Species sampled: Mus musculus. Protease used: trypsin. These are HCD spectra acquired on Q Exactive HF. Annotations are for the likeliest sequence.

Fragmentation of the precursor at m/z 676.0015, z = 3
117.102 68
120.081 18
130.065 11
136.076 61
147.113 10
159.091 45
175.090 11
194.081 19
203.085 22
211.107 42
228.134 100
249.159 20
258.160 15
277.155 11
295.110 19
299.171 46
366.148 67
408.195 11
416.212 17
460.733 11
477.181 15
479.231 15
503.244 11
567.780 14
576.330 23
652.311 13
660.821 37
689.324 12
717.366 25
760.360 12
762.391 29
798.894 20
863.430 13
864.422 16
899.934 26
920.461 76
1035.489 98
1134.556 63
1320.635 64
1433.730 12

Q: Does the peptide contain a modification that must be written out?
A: No, there is none to report.

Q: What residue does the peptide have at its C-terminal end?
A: The residue is lysine (K).

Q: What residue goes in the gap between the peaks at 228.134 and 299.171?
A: The spacing of 71.037 matches alanine (A), whose residue mass is 71.037.

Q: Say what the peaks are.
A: y1 +K 147.113; y5 576.330; y7 +GE 762.391; y9 +GT 920.461; y9++ 460.733; y10 +D 1035.489; y11 +V 1134.556; y11++ 567.780; y12 +W 1320.635; y12++ 660.821; y13 +I 1433.730; y13++ 717.366; y14++ +Y 798.894; y15++ +M 864.422; y16++ +A 899.934; b2 +VQ 228.134; b3 +A 299.171; y12-NH3++ 652.311; b2-NH3 211.107; AM-CO internal 175.090; AM internal 203.085; YI-CO internal 249.159; YI internal 277.155; MY internal 295.110; AMY internal 366.148; MYI internal 408.195; AMYI internal 479.231; immonium Y 136.076; immonium W 159.091

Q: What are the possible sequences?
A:
* VQAMYIWVDGTGEGLRCK	99%

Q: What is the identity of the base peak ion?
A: m/z 228.134 is b2: the first 2 residues (VQ), charge 1+.